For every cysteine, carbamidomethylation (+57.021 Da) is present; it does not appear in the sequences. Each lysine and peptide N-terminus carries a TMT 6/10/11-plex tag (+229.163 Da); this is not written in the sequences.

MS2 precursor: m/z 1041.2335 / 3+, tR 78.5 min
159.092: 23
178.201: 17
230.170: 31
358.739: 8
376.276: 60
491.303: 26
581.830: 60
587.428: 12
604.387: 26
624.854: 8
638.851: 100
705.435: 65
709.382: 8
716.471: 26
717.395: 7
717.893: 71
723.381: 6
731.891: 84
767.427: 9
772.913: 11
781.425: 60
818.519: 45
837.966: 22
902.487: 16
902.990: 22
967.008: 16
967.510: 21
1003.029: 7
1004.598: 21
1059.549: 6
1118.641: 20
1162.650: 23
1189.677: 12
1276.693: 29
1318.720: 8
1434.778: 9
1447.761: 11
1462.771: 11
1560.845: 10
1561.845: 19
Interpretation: KEPSFDNWVIEEANWLTLDK (0.99)
Modified residues: only the fixed ones; Calculated monoisotopic mass: 3120.6740 Da; Share of listed intensity explained: 88%; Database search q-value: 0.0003; Species: Mus musculus; Measured neutral mass: 3120.679 Da; Order taken from the database: P3-D6
Peak labels: y1 376.276, y2 491.303, y3 604.387, y4 705.435, y5 818.519, y6 1004.598, y7 1118.641, y8 1189.677, y9 1318.720, y10 1447.761, y11 1560.845, b1 587.428, b2 716.471, b2++ 358.739, b6 1162.650, b6++ 581.830, b7 1276.693, b7++ 638.851, b8 1462.771, b8++ 731.891, b9 1561.845, b9++ 781.425, b10++ 837.966, b11++ 902.487, b12++ 967.008, b14++ 1059.549, b8-NH3++ 723.381, b9-NH3++ 772.913, a8 1434.778, immonium W 159.092, whole tag 230.170, b11++ 13C 902.990, b12++ 13C 967.510

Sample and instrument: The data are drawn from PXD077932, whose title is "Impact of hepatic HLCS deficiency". Source species: Mus musculus. Protease: trypsin. Instrument: Orbitrap Fusion Lumos, HCD.